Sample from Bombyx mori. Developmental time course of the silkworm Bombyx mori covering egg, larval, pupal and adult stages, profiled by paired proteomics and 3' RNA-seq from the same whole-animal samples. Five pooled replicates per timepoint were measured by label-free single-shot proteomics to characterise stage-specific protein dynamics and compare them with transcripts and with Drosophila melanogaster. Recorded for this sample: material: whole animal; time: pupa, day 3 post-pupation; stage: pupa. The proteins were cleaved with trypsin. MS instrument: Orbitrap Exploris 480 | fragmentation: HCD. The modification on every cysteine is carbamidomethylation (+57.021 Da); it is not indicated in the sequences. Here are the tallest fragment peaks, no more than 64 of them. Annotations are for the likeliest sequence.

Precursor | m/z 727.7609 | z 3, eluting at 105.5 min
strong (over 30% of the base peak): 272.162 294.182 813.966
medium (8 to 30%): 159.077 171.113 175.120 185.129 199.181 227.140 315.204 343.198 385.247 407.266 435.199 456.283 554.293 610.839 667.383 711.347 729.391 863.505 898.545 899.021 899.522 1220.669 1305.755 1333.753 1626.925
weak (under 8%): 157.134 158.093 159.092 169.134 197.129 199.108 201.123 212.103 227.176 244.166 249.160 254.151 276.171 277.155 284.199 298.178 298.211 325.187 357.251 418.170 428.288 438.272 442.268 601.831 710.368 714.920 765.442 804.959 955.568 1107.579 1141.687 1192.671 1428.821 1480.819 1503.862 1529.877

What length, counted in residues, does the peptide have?
It contains 21 residues.

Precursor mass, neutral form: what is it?
Neutral mass: 2180.261 Da; formula: (m/z − 1.00728) × 3.

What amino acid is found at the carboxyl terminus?
Lysine [K].

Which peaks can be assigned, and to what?
813.97 = y15^2+, 272.16 = b3, 294.18 = y2, 899.52 = y17^2+ 13C, 898.55 = y8, 159.08 = b2, 899.02 = y17^2+, 863.51 = y16^2+, 185.13 = IA internal, 1626.93 = y15, 456.28 = b5, 171.11 = GL internal, 385.25 = b4, 199.18 = LI-CO internal, 407.27 = y3, 227.18 = LI internal, 428.29 = a5, 277.16 = y2-NH3, 199.11 = PT internal, 357.25 = a4, 1529.88 = y14, 298.18 = VPT internal, 1428.82 = y13, 955.57 = y18^2+, 284.20 = GLI internal, 438.27 = b5-H2O, 765.44 = y14^2+, 1141.69 = y10, 276.17 = y2-H2O, 804.96 = y15-H2O^2+, 714.92 = y13^2+, 254.15 = b3-H2O, 169.13 = VP-CO internal, 197.13 = VP internal, 201.12 = SL internal, 157.13 = IA-CO internal, 244.17 = a3

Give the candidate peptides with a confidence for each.
TGLIAVPTSSLSRPPPSLLFK - 99%

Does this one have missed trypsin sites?
The peptide contains none.

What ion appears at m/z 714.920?
m/z: 714.920 | Ion: y13^2+ | Description: the last 13 residues (SSLSRPPPSLLFK), charge 2+